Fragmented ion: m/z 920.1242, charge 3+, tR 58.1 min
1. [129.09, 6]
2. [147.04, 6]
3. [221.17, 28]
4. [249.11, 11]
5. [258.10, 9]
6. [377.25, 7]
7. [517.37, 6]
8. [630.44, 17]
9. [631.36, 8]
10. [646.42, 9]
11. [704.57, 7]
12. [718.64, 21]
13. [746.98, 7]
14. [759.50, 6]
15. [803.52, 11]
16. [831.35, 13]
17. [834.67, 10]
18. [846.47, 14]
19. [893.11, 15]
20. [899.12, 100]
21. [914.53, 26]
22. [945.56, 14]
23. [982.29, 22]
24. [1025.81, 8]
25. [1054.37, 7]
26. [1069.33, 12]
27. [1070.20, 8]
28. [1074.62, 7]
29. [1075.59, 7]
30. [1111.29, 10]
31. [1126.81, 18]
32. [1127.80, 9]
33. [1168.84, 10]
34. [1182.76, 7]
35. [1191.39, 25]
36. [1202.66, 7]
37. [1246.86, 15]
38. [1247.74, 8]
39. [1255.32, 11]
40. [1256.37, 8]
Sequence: TFQEDSSPVVHQSLQEVSEPLTATK isolated at M+1 - 90%
Modified residues: none
Theoretical neutral mass: 2756.3505 Da
Measured neutral mass: 2757.351 Da (M+1 peak)
Order taken from the database: T1-F2, P8-V10, H11-L14, P20-T24
Interpreted peaks: 147.04 (y1), 630.44 (y6), 759.50 (y7), 846.47 (y8), 945.56 (y9), 1074.62 (y10), 1202.66 (y11), 834.67 (y15^2+), 982.29 (y18^2+), 1025.81 (y19^2+), 1069.33 (y20^2+), 1126.81 (y21^2+), 1191.39 (y22^2+), 1255.32 (y23^2+), 249.11 (b2), 377.25 (b3), 129.09 (y1-18), 221.17 (a2), 1246.86 (b23-18^2+ or y23-17^2+), 631.36 (y6 13C)

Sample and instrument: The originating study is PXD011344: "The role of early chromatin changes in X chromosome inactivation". Origin (species): Mus musculus. Experimental condition: strain: TX1072 female embryonic stem cell line or derived clone; material: embryonic stem cell nuclear extract; extract: anti-FLAG immunoprecipitation, on-bead digest. Cleavage enzyme: trypsin. The peptide ions were fragmented by HCD; the mass spectrometer was Orbitrap Fusion. Expect fragment mass errors of up to 0.5 m/z.